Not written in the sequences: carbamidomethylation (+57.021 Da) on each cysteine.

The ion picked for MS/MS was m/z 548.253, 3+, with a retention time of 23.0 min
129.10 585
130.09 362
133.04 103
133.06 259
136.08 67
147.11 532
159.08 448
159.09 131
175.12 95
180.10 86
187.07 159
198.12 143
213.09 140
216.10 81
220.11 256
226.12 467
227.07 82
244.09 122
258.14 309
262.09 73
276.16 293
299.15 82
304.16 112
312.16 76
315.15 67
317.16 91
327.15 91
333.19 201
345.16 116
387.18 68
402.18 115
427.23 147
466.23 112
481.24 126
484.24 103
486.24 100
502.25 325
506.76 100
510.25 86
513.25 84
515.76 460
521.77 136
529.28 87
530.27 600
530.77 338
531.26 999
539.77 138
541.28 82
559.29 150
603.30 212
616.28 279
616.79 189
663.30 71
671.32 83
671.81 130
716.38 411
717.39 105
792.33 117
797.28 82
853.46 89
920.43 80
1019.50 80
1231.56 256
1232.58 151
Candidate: DAPQPDVKEEEEEK
Assignment confidence: 0.99
Also possible: none
Mods: none; Molecular formula: C68H107N17O30; Share of listed intensity explained: 32%; Bonds covered: 7 of 13; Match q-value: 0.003; Neutral mass: 1641.737 Da
Ion assignments:
- y_1-H2O, 129.10
- y_1, 147.11
- a_2, 159.08
- y_1-NH3, 130.09
- y_2-H2O, 258.14
- y_2, 276.16
- y_10++, 616.28
- y_10, 1231.56
- b_2, 187.07
- y_11-NH3++, 671.81
- y_6, 792.33
- y_8++, 510.25
- y_11-H2O++, 671.32
- y_8, 1019.50
- y_7, 920.43
- internal-PDV, 312.16
- y_3-H2O, 387.18

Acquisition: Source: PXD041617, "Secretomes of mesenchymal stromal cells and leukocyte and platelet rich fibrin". Species: Homo sapiens. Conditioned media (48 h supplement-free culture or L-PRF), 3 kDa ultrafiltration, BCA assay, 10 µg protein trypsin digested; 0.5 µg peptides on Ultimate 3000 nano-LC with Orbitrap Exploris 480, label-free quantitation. The sample: material: L-PRF conditioned medium; extract: conditioned medium, 3 kDa ultrafiltration. Digestion was done with trypsin. Fragmentation by HCD.